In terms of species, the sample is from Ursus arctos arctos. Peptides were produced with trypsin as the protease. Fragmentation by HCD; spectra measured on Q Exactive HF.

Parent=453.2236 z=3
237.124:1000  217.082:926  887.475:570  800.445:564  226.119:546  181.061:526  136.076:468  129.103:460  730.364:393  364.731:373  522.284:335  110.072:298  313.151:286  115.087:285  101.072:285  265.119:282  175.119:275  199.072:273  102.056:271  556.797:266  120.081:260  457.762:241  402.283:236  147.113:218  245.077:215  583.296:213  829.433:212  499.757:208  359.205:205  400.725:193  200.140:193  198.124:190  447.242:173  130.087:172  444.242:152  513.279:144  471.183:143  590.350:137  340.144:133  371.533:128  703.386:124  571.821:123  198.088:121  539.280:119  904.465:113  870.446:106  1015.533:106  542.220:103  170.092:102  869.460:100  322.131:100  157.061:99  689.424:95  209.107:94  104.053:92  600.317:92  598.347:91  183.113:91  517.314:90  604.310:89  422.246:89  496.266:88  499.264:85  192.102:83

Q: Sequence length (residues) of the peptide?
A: 11 residues.

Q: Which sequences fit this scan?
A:
1. TYTYVFSHPSR: 0.99

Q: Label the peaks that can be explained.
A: imm. H 110.07 | imm. F 120.08 | imm. Y 136.08 | y1 175.12 | a2 237.12 | b2 265.12 | y3 359.21 | y4 496.27 | y5 583.30 | y6 730.36 | y7 829.43
Probably mixed in: HAMMAQVTQTLK (3+, m/z 453.57): y1 147.11 | b3 340.14 | b4 471.18 | b5 542.22 | y5 590.35 | y6 689.42